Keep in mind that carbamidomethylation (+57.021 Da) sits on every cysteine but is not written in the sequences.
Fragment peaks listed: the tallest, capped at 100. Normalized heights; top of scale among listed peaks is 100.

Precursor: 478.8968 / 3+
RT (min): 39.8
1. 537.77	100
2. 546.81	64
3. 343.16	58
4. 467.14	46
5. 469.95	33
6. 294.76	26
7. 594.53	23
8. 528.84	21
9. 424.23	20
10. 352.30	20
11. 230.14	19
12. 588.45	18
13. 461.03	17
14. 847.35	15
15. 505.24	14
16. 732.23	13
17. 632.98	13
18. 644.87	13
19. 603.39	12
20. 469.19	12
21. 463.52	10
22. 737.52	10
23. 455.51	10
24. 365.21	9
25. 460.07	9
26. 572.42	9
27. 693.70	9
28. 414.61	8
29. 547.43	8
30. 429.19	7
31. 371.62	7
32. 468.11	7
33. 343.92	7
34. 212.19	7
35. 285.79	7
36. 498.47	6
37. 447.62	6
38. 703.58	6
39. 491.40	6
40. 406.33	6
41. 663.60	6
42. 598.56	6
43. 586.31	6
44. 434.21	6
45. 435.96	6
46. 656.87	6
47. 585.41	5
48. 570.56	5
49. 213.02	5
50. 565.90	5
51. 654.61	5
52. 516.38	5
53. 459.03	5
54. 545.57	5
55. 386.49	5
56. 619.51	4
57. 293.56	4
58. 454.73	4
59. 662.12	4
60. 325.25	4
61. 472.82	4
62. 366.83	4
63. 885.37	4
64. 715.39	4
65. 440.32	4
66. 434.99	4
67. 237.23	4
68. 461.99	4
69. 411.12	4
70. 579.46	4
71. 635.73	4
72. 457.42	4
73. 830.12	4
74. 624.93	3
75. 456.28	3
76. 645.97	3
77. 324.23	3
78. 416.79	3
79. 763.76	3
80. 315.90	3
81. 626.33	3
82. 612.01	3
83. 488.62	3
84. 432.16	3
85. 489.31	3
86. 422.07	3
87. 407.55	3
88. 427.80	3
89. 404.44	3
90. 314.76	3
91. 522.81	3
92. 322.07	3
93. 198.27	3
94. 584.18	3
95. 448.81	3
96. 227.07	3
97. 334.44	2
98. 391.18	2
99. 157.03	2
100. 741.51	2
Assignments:
y5+	491.40
y6++ +P	294.76
y7++ +D	352.30
y10++ +PYE	546.81
b2+ +DN	230.14
b3+ +L	343.16
b4+ +P	440.32
b6+ +YE	732.23
b7+ +D	847.35
b7++	424.23
b12++	644.87
y10-H2O++	537.77
y11-H2O++	594.53
y6+ or b11++	588.45
b5+ or y11++	603.39
Peptide matches: {"DNLPYEDPSGSIK": "very strong, 99%"}
Formula: C62H95N15O24 | Error: +0.8 ppm | Explained intensity: 44% | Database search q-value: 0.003 | Measured neutral mass: 1433.669 Da | Order taken from the database: D1-N2, Y5-E6, S9-I12

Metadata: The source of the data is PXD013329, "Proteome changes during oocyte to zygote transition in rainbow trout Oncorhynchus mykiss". The sample analysed here came from Oncorhynchus mykiss. The sample: material: egg; extract: 1% SDS lysate, in-gel trypsin digest. The enzyme used for digestion was trypsin. Note that the data were acquired on LTQ Orbitrap Elite with CID fragmentation. Fragment masses are of low resolution, good to about 0.5 m/z.